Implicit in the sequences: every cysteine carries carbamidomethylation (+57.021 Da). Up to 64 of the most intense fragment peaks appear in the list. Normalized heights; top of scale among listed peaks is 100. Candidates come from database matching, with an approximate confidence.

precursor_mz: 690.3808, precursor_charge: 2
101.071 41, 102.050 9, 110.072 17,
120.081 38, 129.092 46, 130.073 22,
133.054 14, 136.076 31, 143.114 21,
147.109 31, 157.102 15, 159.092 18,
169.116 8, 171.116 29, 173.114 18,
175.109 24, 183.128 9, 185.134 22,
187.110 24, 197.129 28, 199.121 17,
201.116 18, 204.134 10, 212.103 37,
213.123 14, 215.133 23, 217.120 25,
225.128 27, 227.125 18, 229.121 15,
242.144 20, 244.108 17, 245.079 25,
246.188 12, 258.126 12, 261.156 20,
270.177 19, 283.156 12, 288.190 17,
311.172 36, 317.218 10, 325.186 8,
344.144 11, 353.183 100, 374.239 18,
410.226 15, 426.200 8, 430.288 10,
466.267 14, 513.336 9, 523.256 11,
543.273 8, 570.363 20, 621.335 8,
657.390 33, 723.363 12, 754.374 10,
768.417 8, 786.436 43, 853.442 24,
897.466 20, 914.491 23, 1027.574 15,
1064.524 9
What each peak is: {"853.442": "b9", "270.177": "b3", "754.374": "b8", "1064.524": "b11", "543.273": "b6"}
Putative peptide: VAVSADPNVPNVVV 0.60
Neutral mass: 1378.747 Da

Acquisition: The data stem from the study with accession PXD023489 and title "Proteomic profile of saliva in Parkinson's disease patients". This sample is of Homo sapiens origin. The sample: material: saliva. The digestion used trypsin. Measured on Q Exactive.